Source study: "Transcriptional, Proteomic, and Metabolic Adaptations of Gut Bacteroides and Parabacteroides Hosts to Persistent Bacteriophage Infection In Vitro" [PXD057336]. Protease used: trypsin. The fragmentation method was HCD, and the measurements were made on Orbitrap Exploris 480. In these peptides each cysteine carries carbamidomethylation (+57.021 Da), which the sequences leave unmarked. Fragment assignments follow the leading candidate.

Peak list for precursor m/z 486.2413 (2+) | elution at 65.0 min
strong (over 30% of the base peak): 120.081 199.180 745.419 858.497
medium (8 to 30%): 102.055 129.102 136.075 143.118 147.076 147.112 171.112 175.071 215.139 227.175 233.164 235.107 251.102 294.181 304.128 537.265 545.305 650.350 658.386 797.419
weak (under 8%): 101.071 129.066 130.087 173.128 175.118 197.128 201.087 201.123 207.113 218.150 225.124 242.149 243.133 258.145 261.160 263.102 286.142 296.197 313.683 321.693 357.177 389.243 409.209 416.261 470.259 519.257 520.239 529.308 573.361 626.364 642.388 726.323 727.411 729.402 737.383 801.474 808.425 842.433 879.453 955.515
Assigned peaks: 101.071 is immonium Q, 120.081 is immonium F, 129.102 is y1-18, 130.087 is y1-17, 147.076 is a2, 147.112 is y1, 175.071 is b2, 294.181 is y2, 304.128 is b3-18, 357.177 is LQD internal, 409.209 is y3, 519.257 is y4-18, 520.239 is y4-17, 537.265 is y4, 650.350 is y5, 797.419 is y6
Likeliest peptide: SSFLQDFK - 0.90
PTMs: none | Elemental formula: C45H66N10O14 | Calculated monoisotopic mass: 970.4760 Da | Matched intensity: 31% | Backbone bonds with an ion: 6 of 7 | Measured neutral mass: 970.468 Da
Looks chimeric with: DFLQLDTPPEKR/3 at m/z 486.92, with 175.118 is y1, 263.102 is b2, 529.308 is y4, 626.364 is y5, 727.411 is y6, 842.433 is y7, 955.515 is y8